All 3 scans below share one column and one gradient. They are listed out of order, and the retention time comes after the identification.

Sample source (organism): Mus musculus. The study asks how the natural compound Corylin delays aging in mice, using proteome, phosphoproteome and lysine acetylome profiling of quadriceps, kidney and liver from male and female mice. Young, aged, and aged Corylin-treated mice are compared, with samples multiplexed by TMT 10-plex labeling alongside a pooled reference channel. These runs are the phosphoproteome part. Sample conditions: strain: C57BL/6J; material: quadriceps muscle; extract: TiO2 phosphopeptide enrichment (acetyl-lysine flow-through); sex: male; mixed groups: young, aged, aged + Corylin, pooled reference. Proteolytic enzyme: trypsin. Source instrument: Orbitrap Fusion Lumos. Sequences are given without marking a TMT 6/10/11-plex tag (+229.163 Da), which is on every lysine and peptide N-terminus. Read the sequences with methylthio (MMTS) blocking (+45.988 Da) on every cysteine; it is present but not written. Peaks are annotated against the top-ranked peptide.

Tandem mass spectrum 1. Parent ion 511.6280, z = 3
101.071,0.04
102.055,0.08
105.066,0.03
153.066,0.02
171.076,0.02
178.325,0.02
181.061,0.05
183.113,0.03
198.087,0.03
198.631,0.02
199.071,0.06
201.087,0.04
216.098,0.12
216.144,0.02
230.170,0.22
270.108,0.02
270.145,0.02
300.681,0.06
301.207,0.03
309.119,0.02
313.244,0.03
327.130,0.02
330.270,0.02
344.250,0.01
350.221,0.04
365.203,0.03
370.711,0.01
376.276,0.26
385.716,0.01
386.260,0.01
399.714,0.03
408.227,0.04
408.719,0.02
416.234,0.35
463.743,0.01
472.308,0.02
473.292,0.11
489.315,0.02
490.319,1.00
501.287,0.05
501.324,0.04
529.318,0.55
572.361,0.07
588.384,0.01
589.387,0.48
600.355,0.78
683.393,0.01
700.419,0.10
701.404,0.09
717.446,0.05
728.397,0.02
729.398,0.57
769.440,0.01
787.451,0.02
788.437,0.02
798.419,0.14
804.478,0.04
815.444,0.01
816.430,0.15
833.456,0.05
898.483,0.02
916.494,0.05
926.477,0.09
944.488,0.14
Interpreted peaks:
376.276,y1 +K
490.319,y2 +N
589.387,y3 +V
717.446,y4 +Q
804.478,y5 +S
301.207,b1 +A
416.234,b2 +D
529.318,b3 +I
600.355,b4 +A
729.398,b5 +E
816.430,b6 +S
944.488,b7 +Q
472.308,y2-H2O
473.292,y2-NH3
572.361,y3-NH3
700.419,y4-NH3
787.451,y5-NH3
916.494,y6-NH3
798.419,b6-H2O
926.477,b7-H2O
501.324,a3
701.404,a5
788.437,a6
198.087,int. SQ-H2O
201.087,int. AE
216.098,int. SQ
101.071,Q immonium
102.055,E immonium
230.170,tag ion
Proposed sequence: ADIAESQVNK (0.99)
Elution time: 35.3 minutes

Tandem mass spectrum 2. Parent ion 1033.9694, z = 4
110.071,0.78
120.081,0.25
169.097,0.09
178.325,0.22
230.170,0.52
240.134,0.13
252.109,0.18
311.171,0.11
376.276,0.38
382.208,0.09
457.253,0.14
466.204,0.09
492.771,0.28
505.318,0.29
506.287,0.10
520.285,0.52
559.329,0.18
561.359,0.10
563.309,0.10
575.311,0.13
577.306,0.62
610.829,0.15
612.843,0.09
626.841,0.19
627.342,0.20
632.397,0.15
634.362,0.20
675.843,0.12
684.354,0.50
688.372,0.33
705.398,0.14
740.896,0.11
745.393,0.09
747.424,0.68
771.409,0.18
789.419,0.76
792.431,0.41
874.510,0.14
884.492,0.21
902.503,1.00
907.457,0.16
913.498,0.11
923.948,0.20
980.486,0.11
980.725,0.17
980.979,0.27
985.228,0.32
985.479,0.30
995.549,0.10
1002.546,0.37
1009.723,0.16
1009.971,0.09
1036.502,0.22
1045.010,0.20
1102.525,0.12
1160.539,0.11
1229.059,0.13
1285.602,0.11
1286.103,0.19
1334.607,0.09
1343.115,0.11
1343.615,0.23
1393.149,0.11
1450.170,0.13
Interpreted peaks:
376.276,y1 +K
505.318,y2 +E
634.362,y3 +E
705.398,y4 +A
792.431,y5 +S
907.457,y6 +D
1036.502,y7 +E
923.948,y14++
980.486,y15++ +L
1045.010,y16++ +E
1102.525,y17++ +D
559.329,b3 +SLE
688.372,b4 +E
789.419,b5 +T
902.503,b6 +L
520.285,b7++ +H
577.306,b8++ +N
626.841,b9++ +V
684.354,b10++ +D
740.896,b11++ +L
771.409,b5-H2O
884.492,b6-H2O
675.843,b10-NH3++
1343.615,b21-H3PO4++
874.510,a6
252.109,int. HN
466.204,int. HNVD
110.071,H immonium
230.170,tag ion
627.342,b9++ 13C
Proposed sequence: SLEETLHNVDLS(ph)S(ph)DDELPRDEEALEDSAEEK (0.99)
Elution time: 71.3 minutes

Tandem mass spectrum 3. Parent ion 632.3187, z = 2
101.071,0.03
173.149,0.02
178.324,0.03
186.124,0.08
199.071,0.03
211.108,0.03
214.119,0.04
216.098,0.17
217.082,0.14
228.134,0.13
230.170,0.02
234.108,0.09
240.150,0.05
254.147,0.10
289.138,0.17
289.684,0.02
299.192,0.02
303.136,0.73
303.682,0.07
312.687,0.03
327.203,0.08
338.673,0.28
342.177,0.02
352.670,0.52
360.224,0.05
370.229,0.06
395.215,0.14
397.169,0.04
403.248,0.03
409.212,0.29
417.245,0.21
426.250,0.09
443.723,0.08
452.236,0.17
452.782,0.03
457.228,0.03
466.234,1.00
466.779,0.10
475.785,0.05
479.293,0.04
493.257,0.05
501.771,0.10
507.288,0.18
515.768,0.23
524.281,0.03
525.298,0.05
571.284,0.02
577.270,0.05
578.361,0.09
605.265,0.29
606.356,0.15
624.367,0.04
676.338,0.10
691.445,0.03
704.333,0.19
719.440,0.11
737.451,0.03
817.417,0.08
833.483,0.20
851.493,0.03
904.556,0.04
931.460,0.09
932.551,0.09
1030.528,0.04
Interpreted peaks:
234.108,y2 +QS
397.169,b1 +S(ph)
605.265,b3 +AH
704.333,b4 +V
352.670,b4++
817.417,b5 +L
409.212,b5++
931.460,b6 +N
466.234,b6++
1030.528,b7 +V
515.768,b7++
216.098,y2-H2O
217.082,y2-NH3
370.229,b2-H3PO4
507.288,b3-H3PO4
606.356,b4-H3PO4
303.682,b4-H3PO4++
719.440,b5-H3PO4
360.224,b5-H3PO4++
833.483,b6-H3PO4
417.245,b6-H3PO4++
457.228,b6-H2O++
932.551,b7-H3PO4
466.779,b7-H3PO4++
571.284,b8-NH3++
577.270,a3
676.338,a4
186.124,int. NV-CO
214.119,int. NV
228.134,int. LN
327.203,int. VLN
342.177,int. NVQ
101.071,Q immonium
230.170,tag ion
Proposed sequence: S(ph)AHVLNVQS (0.99)
Elution time: 34.4 minutes